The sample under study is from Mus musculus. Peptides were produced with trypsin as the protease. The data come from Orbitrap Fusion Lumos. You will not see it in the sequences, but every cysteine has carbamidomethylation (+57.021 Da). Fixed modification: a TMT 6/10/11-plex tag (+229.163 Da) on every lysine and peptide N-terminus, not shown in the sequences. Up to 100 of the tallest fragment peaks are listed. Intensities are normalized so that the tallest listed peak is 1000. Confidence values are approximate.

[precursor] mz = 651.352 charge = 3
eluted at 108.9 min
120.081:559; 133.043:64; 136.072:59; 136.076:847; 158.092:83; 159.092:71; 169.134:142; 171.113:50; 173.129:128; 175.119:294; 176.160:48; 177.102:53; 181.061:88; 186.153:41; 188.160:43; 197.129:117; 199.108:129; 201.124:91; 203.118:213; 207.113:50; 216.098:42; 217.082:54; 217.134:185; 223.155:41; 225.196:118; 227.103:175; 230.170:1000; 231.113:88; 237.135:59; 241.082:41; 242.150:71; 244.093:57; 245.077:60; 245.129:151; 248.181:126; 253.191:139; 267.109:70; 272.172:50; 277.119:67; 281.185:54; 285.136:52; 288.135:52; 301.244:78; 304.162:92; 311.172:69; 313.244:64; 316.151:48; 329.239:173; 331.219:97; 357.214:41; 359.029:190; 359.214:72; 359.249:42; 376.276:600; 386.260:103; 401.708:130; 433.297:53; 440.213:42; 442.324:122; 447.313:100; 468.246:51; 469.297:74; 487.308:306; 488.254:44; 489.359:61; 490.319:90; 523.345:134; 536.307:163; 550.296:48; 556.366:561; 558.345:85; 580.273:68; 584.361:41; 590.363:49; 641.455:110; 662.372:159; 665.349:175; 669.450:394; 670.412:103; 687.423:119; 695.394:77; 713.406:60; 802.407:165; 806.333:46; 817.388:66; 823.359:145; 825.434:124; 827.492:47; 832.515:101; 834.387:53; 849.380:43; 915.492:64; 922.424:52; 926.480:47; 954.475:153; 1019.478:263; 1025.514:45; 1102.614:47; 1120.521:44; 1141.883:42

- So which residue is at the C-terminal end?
  That is arginine (R).

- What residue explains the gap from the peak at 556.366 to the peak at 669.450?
  The step is 113.084; leucine or isoleucine (L/I) has residue mass 113.084 and matches it.

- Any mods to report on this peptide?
  Nope.

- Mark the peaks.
  175.119 [y1], 304.162 [y2], 580.273 [y4], 823.359 [y6], 922.424 [y7], 1019.478 [y8], 1120.521 [y9], 329.239 [b1], 442.324 [b2], 556.366 [b3], 669.450 [b4], 832.515 [b5], 158.092 [y1-NH3], 806.333 [y6-NH3], 301.244 [a1], 641.455 [a4], 311.172 [int PVN], 440.213 [int PVNE], 120.081 [immonium F], 136.076 [immonium Y], 230.170 [cleaved tag]

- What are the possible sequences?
  VLNLYTPVNEFEER
Estimated probability: 99%
Other contenders: -

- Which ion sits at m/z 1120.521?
  The peak at m/z 1120.521 comes from y9, that is, the last 9 residues (TPVNEFEER), charge 1+.

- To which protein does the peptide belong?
  Unconventional myosin-Va (Myo5a, Q99104), residues 1780 to 1793.

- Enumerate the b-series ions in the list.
  b1, b2, b3, b4 and b5.

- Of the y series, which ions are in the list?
  y1, y2, y4, y6, y7, y8 and y9.